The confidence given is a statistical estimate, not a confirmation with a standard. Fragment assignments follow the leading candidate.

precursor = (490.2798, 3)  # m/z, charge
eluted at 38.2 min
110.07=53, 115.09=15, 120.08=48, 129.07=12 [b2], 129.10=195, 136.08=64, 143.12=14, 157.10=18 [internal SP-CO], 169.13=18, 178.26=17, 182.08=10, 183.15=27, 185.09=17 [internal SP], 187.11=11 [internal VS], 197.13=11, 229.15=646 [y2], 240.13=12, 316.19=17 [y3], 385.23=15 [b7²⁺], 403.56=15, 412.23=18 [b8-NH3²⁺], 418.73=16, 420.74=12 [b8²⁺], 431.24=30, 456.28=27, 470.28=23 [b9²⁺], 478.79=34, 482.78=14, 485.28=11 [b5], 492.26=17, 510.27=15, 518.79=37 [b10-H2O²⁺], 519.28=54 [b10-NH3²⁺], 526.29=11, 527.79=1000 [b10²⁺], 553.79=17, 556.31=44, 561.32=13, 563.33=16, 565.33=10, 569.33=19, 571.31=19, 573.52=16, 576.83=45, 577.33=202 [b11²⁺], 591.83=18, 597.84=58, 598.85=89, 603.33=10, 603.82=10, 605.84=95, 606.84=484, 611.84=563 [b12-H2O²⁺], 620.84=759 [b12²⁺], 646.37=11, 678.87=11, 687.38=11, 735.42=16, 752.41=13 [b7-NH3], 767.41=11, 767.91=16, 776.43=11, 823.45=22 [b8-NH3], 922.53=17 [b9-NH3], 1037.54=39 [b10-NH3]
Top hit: AGTVRRQAVDVSPL (confidence 99%)
Molecular formula: C62H109N21O20
Calculated mass: 1467.8158 Da
Error: +1.2 ppm
Share of listed intensity explained: 67%
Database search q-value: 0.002
Species: Homo sapiens
Order not fixed by the main ion series: A1-G2, T3-R5, R6-Q7, P13-L14

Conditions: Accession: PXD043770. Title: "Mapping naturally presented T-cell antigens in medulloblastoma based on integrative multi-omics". The analysed material came from Homo sapiens. Recorded for this sample: material: brain tumor tissue; clinical group: medulloblastoma; extract: HLA class II immunoprecipitation (Tü39 and L243). Protease digestion: not performed. Fragmentation: HCD; instrument: Orbitrap Fusion Lumos.